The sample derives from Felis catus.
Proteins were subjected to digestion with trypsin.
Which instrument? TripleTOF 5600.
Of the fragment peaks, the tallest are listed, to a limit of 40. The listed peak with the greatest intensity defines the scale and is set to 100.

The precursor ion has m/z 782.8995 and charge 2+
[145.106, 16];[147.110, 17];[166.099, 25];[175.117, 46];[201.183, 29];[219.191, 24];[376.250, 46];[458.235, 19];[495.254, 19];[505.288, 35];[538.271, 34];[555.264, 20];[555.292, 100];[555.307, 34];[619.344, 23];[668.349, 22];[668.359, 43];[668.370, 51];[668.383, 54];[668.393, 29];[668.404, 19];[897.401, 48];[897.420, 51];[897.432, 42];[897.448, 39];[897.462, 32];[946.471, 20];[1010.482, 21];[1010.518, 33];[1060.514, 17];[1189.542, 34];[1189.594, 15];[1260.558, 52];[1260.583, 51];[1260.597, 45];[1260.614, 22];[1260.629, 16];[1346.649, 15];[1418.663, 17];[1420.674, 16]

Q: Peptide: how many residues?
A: Residues: 11.

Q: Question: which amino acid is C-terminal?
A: R, arginine.

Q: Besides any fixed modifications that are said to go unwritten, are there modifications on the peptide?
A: Yes. The peptide carries the following: an iTRAQ 8-plex tag on the N-terminus.

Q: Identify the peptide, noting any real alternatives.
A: (+304.21)-AENYDIPPADR (99%)

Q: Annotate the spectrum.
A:
mz,ion
175.117,y1
458.235,y4
555.292,y5
668.370,y6
946.471,y8
1060.514,y9
1189.542,y10
376.250,b1
505.288,b2
619.344,b3
897.420,b5
1010.518,b6
538.271,y5-NH3

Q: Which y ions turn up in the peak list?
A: y1, y4, y5, y6, y8, y9 and y10.

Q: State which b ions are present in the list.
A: b1, b2, b3, b5 and b6.